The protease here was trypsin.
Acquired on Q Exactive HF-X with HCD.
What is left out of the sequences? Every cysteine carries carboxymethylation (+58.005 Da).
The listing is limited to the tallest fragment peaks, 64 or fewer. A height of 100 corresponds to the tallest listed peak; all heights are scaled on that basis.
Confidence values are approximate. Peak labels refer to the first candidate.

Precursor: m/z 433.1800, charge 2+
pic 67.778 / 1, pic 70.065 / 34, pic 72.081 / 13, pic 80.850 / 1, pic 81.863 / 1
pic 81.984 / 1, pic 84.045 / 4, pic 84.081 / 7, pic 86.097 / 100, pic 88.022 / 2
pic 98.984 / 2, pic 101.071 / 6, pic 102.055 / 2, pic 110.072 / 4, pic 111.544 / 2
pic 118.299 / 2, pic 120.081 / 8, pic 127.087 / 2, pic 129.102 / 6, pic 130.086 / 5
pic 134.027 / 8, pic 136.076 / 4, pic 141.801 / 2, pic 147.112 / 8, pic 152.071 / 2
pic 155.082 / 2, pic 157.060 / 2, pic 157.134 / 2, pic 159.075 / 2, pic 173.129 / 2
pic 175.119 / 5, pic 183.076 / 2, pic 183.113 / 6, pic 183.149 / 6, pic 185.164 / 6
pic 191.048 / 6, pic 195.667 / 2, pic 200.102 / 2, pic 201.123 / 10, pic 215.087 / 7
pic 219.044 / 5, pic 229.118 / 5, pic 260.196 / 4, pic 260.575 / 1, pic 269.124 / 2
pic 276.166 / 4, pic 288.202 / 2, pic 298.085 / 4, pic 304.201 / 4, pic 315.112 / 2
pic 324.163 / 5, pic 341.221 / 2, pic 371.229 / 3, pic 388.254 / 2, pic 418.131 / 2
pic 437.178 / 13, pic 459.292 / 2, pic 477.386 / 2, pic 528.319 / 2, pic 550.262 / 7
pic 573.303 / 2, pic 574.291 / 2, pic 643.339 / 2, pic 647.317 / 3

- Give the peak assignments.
  y1 +R at 175.119, y2 +T at 276.166, y3 +C at 437.178, y4 +L at 550.262, y5 +P at 647.317, y5++ at 324.163, b2 +CG at 219.044, b3-H2O at 298.085, a1 at 134.027, a2 at 191.048, internal-GP-CO at 127.087, internal-GP at 155.082, immonium P at 70.065, immonium L/I at 86.097

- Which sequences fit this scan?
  {"CGPLCTR": "near certain"}

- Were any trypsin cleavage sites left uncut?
  No missed sites.